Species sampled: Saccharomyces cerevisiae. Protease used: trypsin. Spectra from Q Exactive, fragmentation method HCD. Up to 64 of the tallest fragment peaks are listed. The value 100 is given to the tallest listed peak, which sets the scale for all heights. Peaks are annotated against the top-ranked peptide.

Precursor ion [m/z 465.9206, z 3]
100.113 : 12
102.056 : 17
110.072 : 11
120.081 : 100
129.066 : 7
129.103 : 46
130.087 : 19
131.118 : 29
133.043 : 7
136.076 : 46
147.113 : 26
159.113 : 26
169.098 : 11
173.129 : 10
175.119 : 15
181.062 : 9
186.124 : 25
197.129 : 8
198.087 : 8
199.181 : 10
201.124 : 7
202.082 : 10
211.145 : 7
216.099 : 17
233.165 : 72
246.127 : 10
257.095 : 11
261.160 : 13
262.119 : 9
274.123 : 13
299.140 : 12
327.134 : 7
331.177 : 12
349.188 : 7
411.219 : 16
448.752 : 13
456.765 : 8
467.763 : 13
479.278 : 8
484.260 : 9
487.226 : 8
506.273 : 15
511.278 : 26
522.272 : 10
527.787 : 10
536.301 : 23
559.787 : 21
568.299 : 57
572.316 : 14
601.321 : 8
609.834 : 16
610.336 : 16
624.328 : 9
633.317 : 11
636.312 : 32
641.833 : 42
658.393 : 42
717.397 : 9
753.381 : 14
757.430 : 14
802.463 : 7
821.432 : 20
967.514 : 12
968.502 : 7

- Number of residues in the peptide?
  Its length is 11 residues.

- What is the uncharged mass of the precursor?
  1394.740 Da; that is (m/z − 1.00728) times 3.

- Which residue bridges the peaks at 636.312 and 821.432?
  The gap equals 185.120 and corresponds to lysine (K) with carbamidomethylation, which has a residue mass of 185.116.

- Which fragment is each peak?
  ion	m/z
y1	175.119
y4	522.272
y5	636.312
y6	821.432
y6 2+	411.219
y7 2+	467.763
y8 2+	511.278
y9 2+	568.299
y10 2+	641.833
b2	261.160
y5-CH4SO	572.316
y6-CH4SO	757.430
y8-CH4SO 2+	479.278
y9-CH4SO 2+	536.301
y9-NH3 2+	559.787
y10-CH4SO 2+	609.834
y10-NH3 2+	633.317
a2	233.165
imm F	120.081
y10-CH4SO 2+ 13C	610.336

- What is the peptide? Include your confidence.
  1. LFNSLK(cam)NSM(ox)LR [90%]

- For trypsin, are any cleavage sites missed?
  No.

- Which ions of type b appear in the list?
  b2.